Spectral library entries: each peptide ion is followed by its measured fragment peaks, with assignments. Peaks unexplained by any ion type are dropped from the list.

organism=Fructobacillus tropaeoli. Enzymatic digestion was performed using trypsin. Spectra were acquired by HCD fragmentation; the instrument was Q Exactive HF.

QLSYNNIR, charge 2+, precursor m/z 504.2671
60.045 34 Imm-S
84.045 36 Imm-Q-NH3
86.097 64 Imm-L/I
87.056 8 Imm-N
101.071 29 a1
136.076 100 Imm-Y
175.119 56 y1
214.155 82 a2
224.139 37 b2-H2O
225.122 17 b2-NH3
242.149 14 b2
271.177 8 y2-NH3
288.202 14 y2
311.171 12 b3-H2O
312.156 10 b3-NH3
402.246 33 y3
495.261 15 p-H2O^2
499.259 19 y4-NH3
516.288 80 y4
679.349 31 y5
766.385 65 y6
Confidence: 0.99

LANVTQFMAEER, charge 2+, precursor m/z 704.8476
72.081 36 Imm-V
74.061 7 Imm-T
84.045 8 Imm-E-H2O
86.097 100 Imm-L/I
87.056 24 Imm-N
101.071 11 Imm-Q
102.055 11 Imm-E
104.053 26 Imm-M
120.081 7 Imm-F
157.134 14 a2
175.119 17 y1
185.129 20 b2
186.087 14 internal AN
186.123 24 internal NV-CO
214.118 9 internal NV
230.113 6 internal TQ
299.171 35 b3
304.160 12 y2
370.244 13 a4
398.238 7 b4
635.279 7 y5
782.347 7 y6
Confidence: 0.99

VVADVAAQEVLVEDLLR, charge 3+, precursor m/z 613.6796
72.081 100 Imm-V
84.045 9 Imm-E-H2O
86.097 52 Imm-L/I
101.071 7 Imm-Q
102.055 13 Imm-E
171.113 3 internal VA
171.149 29 a2
175.119 10 y1
185.165 8 internal VL-CO
199.144 15 b2
200.103 4 internal AQ
201.123 4 internal EV-CO
213.160 4 internal VL
229.117 3 internal EV
258.108 5 internal QE
286.140 8 internal VAD
288.203 3 y2
329.145 3 internal AQE
357.174 5 internal QEV
385.207 5 b4
401.287 10 y3
428.213 4 internal AQEV
484.276 4 b5
516.315 7 y4
555.313 4 b6
645.354 13 y5
744.426 10 y6
857.506 3 y7
Confidence: 0.99

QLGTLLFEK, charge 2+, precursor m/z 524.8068
74.060 7 Imm-T
84.045 17 Imm-E-H2O
84.081 20 Imm-K-NH3
86.097 100 Imm-L/I
101.071 9 a1
102.055 7 Imm-E
120.081 20 Imm-F
129.102 22 y1-H2O
130.087 9 y1-NH3
131.081 10 internal GT-CO
141.066 7 internal GT-H2O
143.118 13 internal LG-CO
147.113 20 y1
159.076 9 internal GT
171.112 6 internal LG
197.128 28 internal TL-H2O
214.155 16 a2
215.139 6 internal TL
225.123 8 b2-NH3
258.145 12 y2-H2O
276.155 8 y2
383.191 10 b4-NH3
423.223 18 y3
536.307 12 y4
608.374 6 b6-H2O
649.388 6 y5
Confidence: 0.99